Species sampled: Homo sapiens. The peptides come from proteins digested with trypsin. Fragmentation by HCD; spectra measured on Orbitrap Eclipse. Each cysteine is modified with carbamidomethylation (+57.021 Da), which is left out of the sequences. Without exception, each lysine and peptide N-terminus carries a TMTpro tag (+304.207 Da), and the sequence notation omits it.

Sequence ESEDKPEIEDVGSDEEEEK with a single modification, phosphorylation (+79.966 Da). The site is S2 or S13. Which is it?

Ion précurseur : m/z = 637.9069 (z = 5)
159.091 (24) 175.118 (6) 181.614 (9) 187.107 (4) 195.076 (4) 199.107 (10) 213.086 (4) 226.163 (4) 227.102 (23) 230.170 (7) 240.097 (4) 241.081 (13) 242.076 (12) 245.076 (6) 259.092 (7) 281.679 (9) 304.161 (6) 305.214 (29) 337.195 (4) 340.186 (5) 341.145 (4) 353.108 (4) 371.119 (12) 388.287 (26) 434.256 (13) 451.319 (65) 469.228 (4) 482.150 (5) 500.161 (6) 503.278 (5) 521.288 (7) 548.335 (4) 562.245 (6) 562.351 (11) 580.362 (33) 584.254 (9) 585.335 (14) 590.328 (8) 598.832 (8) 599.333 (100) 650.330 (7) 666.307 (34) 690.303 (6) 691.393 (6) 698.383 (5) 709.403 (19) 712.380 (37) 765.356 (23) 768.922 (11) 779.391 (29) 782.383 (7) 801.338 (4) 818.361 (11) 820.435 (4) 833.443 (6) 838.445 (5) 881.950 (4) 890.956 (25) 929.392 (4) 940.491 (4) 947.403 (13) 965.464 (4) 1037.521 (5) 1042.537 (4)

site: S13 | peptide: ESEDKPEIEDVGS[+79.9663]DEEEEK. Looking at b5 2+ at 599.333, b7 2+ at 712.380 and b10 2+ at 890.956, the match is with S13, not with S2.

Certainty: confident, 99%
Fragment ions: {"int(PE-CO)": 199.107, "y1 2+": 226.163, "int(PE)": 227.102, "int(EE-H2O)": 241.081, "int(ED)": 245.076, "int(EE)": 259.092, "y2-H2O 2+": 281.679, "cleaved tag": 305.214, "int(PEI)": 340.186, "b1": 434.256, "y1": 451.319, "int(PEIE)": 469.228, "b2-H2O": 503.278, "b2": 521.288, "int(DK)": 548.335, "y2-H2O": 562.351, "y2": 580.362, "int(PEIED)": 584.254, "b5-H2O 2+": 590.328, "b5 2+": 599.333, "b3": 650.330, "y3-H2O": 691.393, "y3": 709.403, "b7 2+": 712.380, "b4": 765.356, "b8 2+": 768.922, "y4-H2O": 820.435, "b9 2+": 833.443, "y4": 838.445, "b10-H2O 2+": 881.950, "b10 2+": 890.956, "b11 2+": 940.491}